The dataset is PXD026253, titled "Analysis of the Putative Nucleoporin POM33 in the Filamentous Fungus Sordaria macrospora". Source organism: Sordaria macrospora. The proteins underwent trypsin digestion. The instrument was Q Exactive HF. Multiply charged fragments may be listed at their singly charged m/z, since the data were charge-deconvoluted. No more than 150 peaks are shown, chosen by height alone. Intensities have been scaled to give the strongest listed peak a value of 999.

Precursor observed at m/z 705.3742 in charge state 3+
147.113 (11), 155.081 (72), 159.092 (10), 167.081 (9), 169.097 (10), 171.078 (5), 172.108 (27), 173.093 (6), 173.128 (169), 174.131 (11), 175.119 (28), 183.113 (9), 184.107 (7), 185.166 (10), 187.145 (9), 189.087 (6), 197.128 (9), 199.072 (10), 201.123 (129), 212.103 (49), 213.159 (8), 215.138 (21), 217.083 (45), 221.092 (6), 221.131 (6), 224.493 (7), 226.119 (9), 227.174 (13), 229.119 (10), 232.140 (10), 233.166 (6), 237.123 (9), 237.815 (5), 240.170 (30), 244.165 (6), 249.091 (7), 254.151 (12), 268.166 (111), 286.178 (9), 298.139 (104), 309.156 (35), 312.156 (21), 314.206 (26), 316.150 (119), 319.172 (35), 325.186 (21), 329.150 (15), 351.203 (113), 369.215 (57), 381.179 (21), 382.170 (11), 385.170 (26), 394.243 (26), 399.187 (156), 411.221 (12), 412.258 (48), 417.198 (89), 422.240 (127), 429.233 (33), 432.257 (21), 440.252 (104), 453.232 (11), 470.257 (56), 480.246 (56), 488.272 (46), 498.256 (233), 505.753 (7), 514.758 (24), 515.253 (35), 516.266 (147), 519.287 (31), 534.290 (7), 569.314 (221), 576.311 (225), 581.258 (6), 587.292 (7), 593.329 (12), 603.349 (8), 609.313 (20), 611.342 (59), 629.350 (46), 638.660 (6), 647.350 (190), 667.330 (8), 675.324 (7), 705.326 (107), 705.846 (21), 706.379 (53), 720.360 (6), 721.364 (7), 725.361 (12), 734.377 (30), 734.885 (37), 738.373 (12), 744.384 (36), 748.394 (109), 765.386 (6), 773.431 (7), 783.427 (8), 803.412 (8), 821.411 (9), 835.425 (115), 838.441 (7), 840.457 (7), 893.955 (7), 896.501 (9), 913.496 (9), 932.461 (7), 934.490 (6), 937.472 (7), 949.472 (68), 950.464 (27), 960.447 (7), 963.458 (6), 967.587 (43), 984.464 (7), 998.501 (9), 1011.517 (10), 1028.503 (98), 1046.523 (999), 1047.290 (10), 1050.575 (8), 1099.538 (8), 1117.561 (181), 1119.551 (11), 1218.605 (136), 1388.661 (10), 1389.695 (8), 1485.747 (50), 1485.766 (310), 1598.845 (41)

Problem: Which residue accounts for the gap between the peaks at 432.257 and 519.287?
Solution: A difference of 87.030 is observed; it matches serine (S), residue mass 87.032.

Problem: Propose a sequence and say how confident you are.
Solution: SLDTVIPGLTAPNSTAGSISGR (prob. 99%)

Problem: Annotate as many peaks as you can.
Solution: 1046.523 is y11, 1485.766 is y16, 498.256 is b5-H2O, 576.311 is y6, 647.350 is y7, 1117.561 is y12, 173.128 is a2, 399.187 is b4-H2O, 516.266 is b5, 1218.605 is y13, 201.123 is b2, 316.150 is b3, 835.425 is y9, 268.166 is internal IPG, 748.394 is y8, 440.252 is internal PGLTA, 298.139 is b3-H2O, 1028.503 is y11-H2O, 417.198 is b4, 155.081 is internal PG, 949.472 is y10, 611.342 is b6-H2O, 369.215 is internal PGLT, 212.103 is internal PN, 629.350 is b6, 488.272 is a5, 217.083 is internal DT, 1598.845 is y17, 734.885 is y16-H2O 2+ 13C, 515.253 is y11-NH3 2+, 319.172 is y3, 429.233 is internal LDTV, 519.287 is y5, 734.377 is y16-H2O 2+, 175.119 is y1, 314.206 is internal TVI, 514.758 is y11-H2O 2+, 432.257 is y4, 215.138 is internal LT, 174.131 is a2 13C, 232.140 is y2, 169.097 is internal AP, 199.072 is internal DT-H2O, 229.119 is internal LD, 185.166 is internal VI-CO, 183.113 is b2-H2O, 197.128 is internal LT-H2O, 286.178 is internal LTA, 187.145 is internal LT-CO, 896.501 is b9, 783.427 is b8, 213.159 is internal VI, 1050.575 is b11-H2O, 840.457 is y18-H2O 2+, 184.107 is internal PN-CO, 173.093 is internal TA, 189.087 is internal ST, 171.078 is internal ST-H2O

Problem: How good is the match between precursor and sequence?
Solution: The error is -0.4 ppm, given a calculated m/z of 705.3744.